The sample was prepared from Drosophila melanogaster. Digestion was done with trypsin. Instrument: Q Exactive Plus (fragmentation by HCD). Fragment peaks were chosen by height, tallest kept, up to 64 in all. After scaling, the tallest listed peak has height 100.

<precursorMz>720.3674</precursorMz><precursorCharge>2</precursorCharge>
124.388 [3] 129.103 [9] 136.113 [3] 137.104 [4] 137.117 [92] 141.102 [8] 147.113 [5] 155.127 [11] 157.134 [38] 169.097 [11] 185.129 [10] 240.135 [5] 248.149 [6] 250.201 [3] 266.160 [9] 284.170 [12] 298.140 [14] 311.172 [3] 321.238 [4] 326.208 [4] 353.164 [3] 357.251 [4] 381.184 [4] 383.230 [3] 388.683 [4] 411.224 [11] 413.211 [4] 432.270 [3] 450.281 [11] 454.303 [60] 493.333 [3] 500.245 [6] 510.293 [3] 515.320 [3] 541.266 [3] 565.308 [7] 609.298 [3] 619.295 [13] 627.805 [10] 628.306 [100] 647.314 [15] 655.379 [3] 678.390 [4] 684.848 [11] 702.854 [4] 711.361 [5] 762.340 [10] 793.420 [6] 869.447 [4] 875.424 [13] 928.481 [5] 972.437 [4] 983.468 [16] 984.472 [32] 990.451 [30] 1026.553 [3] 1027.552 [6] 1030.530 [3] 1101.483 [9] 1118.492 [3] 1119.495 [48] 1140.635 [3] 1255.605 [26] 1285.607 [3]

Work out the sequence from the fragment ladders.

Precursor m/z 720.3674, charge 2+, neutral mass 1438.720 Da.

Beginning at water plus a proton (19.018), read the y ions from the C-terminus:
y1 155.127: +136.109 = K(+8.01)
y2 284.170: +129.043 = E
y3 413.211: +129.041 = E
y4 500.245: +87.034 = S
y5 647.314: +147.069 = F
y6 762.340: +115.026 = D
y7 875.424: +113.084 = L/I
y8 990.451: +115.027 = D
y9 1119.495: +129.044 = E
y10 1255.605: +136.110 = K(+8.01)
Mass difference, last y ion to MH+: 184.12 = a gap that could be A + L/I

b ladder, read from the N-terminal end, beginning with a proton (1.007):
b2 185.129: +184.122 = a gap that could be A + L/I
b3 321.238: +136.109 = K(+8.01)
b4 450.281: +129.043 = E
b5 565.308: +115.027 = D
b6 678.390: +113.082 = L/I
b7 793.420: +115.030 = D
b(n) 1285.607: +492.187 = an unread stretch
Taking water and the last b ion from MH+ leaves 136.11 = K(+8.01)

Reading, N- to C-terminus: [gap 184.122]K(+8)EDLDFSEEK(+8) (unresolved stretches are given as masses). Mass does not tell L from I, so L stands for either.

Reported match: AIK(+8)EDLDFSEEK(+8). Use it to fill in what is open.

- AI: calculated 184.121, observed 184.122
Its calculated mass is 1438.716 Da, and the precursor gives 1438.720.

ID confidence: almost certain
Matched peaks:
137.117 → y1-H2O
155.127 → y1
157.134 → a2
185.129 → b2
250.201 → int. IK(+8)
266.160 → y2-H2O
284.170 → y2
321.238 → b3
381.184 → int. K(+8)ED
413.211 → y3
432.270 → b4-H2O
450.281 → b4
500.245 → y4
565.308 → b5
619.295 → y10-H2O^2+
628.306 → y10^2+
647.314 → y5
678.390 → b6
684.848 → y11^2+
711.361 → prec-H2O^2+
762.340 → y6
793.420 → b7
875.424 → y7
972.437 → y8-H2O
990.451 → y8
1101.483 → y9-H2O
1119.495 → y9
1255.605 → y10
1285.607 → b11